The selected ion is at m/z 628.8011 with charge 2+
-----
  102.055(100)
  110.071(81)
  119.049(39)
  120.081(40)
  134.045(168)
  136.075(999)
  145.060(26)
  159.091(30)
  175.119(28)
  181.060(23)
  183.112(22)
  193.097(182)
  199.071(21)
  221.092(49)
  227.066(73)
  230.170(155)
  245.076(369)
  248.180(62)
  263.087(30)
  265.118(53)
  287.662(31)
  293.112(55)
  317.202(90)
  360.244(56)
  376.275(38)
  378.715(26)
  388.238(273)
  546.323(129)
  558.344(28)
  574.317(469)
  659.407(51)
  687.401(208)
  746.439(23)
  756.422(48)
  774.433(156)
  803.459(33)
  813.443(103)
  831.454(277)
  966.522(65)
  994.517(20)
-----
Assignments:
y1 +D	134.045
y2 +E	263.087
b1 +[TMT6plex]-S	317.202
b2 +A	388.238
b3 +W	574.317
b4 +L	687.401
b5 +S	774.433
b6 +G	831.454
b7 +Y	994.517
y2-H2O	245.076
b5-H2O	756.422
b6-H2O	813.443
a2	360.244
a3	546.323
a4	659.407
a5	746.439
a6	803.459
a7	966.522
int(SG)	145.060
int(GY-CO)	193.097
int(GY)	221.092
int(YE-CO)	265.118
int(YE)	293.112
imm. E	102.055
imm. Y	136.075
imm. W	159.091
cleaved tag	230.170
Sequences that fit:
1) [TMT6plex]-SAWLSGYED [99%]
PTMs: a TMT 6/10/11-plex tag on the N-terminus
Elemental formula: C54[13C]4H82N11[15N]O19
Calculated mass: 1255.5924 Da
Explained intensity: 89%
Bond coverage: 8 of 8
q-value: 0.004
Protein: Prolyl 4-hydroxylase subunit alpha-1 (P4ha1, Q60715)
Residues: 383-391
Organism: Mus musculus
Measured neutral mass: 1255.588 Da
Peptide ends: one end was not made by the enzyme

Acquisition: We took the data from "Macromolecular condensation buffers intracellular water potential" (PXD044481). Source organism: Mus musculus. Sample conditions: material: primary lung fibroblasts; tmt channels: control, hypoosmotic, hyperosmotic, low temperature, high temperature (duplicates) mixed in one run. Protein digestion was performed with trypsin. Mass spectrometer Q Exactive, fragmentation HCD.